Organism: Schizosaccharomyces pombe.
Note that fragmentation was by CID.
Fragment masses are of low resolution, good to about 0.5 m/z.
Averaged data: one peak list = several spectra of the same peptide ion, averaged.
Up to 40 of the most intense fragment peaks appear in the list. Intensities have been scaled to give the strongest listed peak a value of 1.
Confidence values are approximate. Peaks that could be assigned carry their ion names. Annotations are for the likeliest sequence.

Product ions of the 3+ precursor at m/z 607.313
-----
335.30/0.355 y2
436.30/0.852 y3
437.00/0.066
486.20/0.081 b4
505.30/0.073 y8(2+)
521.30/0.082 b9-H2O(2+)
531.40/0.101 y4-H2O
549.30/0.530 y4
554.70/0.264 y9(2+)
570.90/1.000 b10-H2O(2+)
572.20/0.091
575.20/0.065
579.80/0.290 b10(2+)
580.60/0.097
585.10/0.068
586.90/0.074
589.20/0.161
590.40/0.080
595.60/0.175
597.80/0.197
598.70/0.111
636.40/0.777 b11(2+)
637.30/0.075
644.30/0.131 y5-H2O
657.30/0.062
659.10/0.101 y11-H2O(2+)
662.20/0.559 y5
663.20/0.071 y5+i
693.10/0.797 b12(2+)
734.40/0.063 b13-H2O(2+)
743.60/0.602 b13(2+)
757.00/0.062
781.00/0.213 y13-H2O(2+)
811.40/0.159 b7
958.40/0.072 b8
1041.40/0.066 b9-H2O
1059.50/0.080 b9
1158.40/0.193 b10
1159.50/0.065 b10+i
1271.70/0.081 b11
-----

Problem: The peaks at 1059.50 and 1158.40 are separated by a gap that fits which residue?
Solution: The spacing comes out at 98.90. That corresponds to valine (V), residue mass 99.07.

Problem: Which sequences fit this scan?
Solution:
#1 LQDEPEVFTVILTC(+57.02)R 99%

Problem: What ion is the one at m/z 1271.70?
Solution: For m/z 1271.70, the assignment is b11: the first 11 residues (LQDEPEVFTVI), charge 1+.